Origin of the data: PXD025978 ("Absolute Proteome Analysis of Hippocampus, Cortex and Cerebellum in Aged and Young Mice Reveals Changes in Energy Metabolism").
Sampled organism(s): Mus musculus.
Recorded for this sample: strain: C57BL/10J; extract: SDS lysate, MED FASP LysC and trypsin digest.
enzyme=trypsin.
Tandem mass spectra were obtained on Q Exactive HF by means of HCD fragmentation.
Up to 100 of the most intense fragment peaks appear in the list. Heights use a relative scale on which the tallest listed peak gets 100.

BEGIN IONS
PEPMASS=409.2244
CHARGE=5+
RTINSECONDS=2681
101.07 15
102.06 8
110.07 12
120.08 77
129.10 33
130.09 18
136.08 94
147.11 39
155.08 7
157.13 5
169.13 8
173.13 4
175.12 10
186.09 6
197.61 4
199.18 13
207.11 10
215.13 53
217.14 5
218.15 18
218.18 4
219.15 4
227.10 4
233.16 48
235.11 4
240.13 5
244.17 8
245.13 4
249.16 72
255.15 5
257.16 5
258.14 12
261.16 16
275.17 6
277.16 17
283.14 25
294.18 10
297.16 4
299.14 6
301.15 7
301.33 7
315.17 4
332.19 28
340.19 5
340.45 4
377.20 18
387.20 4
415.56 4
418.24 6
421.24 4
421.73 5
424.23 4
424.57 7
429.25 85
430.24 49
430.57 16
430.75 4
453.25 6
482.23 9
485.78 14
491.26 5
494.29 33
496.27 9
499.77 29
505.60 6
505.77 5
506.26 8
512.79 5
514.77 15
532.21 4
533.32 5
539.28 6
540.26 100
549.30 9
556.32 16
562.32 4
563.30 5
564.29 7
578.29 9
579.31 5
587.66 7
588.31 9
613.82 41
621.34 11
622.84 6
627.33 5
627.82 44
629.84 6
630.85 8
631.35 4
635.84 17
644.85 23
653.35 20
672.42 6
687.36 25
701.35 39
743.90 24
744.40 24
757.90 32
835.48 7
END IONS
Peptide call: LFVSRHSARFSPEVPGQK 90%
Error: -0.1 ppm
Matched intensity: 35%
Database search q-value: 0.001
Protein: Microtubule-associated protein 1B (Map1b, P14873)
Protein's organism: Mus musculus
Stretches of unproven order: L1-F2, V3-S11, P12-E13
Identified fragments:
429.25: y4
120.08: Imm-F
215.13: y4²⁺
233.16: a2
147.11: y1
129.10: y1-H2O
757.90: b13²⁺
332.19: y3
283.14: PGQ internal
644.85: b11²⁺
130.09: y1-NH3
635.84: b11-H2O²⁺
261.16: b2
101.07: Imm-Q
258.14: y2-NH3
110.07: Imm-H
102.06: Imm-E
564.29: y10-NH3²⁺
275.17: y2
505.60: b13³⁺
257.16: y2-H2O
315.17: y3-NH3